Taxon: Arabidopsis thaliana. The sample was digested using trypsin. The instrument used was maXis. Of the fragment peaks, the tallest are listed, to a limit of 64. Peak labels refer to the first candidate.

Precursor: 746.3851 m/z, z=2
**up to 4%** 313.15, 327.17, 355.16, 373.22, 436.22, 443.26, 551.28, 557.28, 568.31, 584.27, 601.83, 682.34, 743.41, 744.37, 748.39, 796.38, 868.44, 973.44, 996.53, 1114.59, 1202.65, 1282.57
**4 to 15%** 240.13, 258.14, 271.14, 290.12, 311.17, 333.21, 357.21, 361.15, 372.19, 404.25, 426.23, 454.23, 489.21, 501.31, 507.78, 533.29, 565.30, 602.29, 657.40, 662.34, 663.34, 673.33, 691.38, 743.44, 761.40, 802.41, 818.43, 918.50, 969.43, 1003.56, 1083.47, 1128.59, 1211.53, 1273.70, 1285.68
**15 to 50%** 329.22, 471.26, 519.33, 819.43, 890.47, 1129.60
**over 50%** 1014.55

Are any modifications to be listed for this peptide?
No reportable modification.

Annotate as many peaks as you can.
* 819.43 = y7
* 519.33 = y4
* 890.47 = y8
* 290.12 = b3
* 1003.56 = y9
* 691.38 = y6
* 271.14 = internal AAQ
* 602.29 = b6
* 361.15 = b4
* 802.41 = y7-NH3
* 673.33 = b7
* 1273.70 = y12
* 489.21 = b5
* 601.83 = y11^2
* 973.44 = b10
* 373.22 = internal PFK
* 1114.59 = y10-NH3
* 1202.65 = y11

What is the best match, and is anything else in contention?
SMAAQLAQGDPFKK, 0.99

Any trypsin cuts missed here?
Missed after K13; count 1.

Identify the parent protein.
Pentatricopeptide repeat-containing protein At1g80270, mitochondrial (At1g80270, Q9C977), residues 575 to 588; the same sequence is also encoded elsewhere (other genes: 1).

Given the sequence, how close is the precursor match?
The mass error is +0.3 ppm, as the calculated m/z is 746.3849.